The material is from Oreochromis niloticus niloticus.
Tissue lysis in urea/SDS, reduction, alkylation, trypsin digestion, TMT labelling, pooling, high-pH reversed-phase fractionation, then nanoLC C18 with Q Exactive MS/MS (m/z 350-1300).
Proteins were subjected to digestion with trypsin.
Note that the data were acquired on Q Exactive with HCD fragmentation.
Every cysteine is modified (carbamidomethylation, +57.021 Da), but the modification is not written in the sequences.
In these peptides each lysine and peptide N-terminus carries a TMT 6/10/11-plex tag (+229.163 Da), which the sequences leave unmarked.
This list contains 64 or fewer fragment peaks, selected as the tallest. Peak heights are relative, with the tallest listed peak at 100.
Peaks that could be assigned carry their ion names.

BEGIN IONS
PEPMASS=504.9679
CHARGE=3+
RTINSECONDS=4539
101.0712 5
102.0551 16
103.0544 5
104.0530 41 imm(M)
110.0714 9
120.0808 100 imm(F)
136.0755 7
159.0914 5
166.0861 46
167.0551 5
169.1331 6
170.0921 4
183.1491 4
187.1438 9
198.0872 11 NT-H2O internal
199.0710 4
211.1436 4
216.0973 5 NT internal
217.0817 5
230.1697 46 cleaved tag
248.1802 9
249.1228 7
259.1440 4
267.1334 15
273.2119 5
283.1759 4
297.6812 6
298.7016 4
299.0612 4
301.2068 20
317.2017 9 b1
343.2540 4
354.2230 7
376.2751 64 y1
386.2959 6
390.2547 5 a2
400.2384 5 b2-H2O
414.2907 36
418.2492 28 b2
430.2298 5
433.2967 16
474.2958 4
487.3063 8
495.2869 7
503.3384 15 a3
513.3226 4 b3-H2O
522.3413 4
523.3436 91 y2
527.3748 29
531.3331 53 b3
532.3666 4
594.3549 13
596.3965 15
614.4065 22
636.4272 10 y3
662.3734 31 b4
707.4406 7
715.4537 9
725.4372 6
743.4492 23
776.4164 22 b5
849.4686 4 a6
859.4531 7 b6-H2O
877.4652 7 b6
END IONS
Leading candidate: STLMNTLFK
P(correct): 99%
Mods: only the fixed ones
Elemental formula: C63[13C]8H119N13[15N]2O18S
Calculated monoisotopic mass: 1511.8787 Da
Precursor error: +2.1 ppm
Matched intensity: 56%
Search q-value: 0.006
Protein: Septin 9a (SEPTIN9, A0A669CNH7)
Protein positions: 345-353
Observed mass: 1511.882 Da
Residues the ladder does not order: none
Apparently also in the isolation window: HGAVIMAAVGK (3+, m/z 504.64): 433.2967 y2, 495.2869 b3, 532.3666 y3, 594.3549 b4, 707.4406 b5